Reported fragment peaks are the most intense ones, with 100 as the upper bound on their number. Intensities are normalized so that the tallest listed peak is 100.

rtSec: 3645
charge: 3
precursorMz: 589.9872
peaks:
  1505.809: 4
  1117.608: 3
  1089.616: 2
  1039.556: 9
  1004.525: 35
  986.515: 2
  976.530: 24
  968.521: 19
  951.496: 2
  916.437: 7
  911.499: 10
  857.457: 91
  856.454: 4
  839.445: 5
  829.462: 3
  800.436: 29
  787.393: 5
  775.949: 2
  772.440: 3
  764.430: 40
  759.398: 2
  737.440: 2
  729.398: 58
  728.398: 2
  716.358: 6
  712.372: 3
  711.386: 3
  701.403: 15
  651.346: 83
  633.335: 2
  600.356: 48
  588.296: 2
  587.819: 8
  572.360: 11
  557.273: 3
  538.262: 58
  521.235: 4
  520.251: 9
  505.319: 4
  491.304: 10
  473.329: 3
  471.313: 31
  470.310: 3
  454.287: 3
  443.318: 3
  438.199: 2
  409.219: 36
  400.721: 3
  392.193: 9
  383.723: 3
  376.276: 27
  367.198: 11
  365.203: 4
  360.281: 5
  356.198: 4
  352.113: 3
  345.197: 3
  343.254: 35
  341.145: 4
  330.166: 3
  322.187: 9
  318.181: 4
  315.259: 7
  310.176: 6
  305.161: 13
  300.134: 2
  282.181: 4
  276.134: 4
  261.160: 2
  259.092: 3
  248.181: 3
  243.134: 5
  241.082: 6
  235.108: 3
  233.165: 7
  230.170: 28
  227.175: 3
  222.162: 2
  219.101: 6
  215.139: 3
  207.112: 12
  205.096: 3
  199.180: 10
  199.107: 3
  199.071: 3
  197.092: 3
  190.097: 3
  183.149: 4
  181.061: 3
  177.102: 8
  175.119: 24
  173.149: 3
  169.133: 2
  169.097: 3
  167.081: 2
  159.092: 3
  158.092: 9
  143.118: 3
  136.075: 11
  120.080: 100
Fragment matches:
mz,ion
175.119,y1+
322.187,y2+
409.219,y3+
538.262,y4+
651.346,y5+
764.430,y6+
911.499,y7+
968.521,y8+
1039.556,y9+
343.254,b1+
471.313,b2+
600.356,b3+
729.398,b4+
800.436,b5+
857.457,b6+
1004.525,b7+
1117.608,b8+
158.092,y1-NH3+
305.161,y2-NH3+
392.193,y3-NH3+
520.251,y4-H2O+
521.235,y4-NH3+
633.335,y5-H2O+
951.496,y8-NH3+
454.287,b2-NH3+
711.386,b4-H2O+
712.372,b4-NH3+
839.445,b6-H2O+
986.515,b7-H2O+
315.259,a1+
443.318,a2+
572.360,a3+
701.403,a4+
772.440,a5+
829.462,a6+
976.530,a7+
1089.616,a8+
177.102,internal GF-CO
199.180,internal LI-CO
205.096,internal GF
207.112,internal SF-CO
215.139,internal IE-CO
227.175,internal LI
233.165,internal FL-CO
235.108,internal SF
241.082,internal EE-H2O
243.134,internal IE
259.092,internal EE
261.160,internal FL
276.134,internal AGF
318.181,internal GFL
330.166,internal IES
120.080,imm F
230.170,tag ion
Proposed peptides:
1. [TMT6plex]-IQEEAGFLIESFR (0.99)
Bond coverage: 12 of 12 | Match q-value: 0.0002 | Residues whose order the peaks leave open: none

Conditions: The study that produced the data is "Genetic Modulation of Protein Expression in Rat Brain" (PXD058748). The sample comes from Rattus norvegicus. Sample details: material: whole brain. The digestion used trypsin. The mass spectrometer used was Orbitrap Fusion, with HCD as the fragmentation method.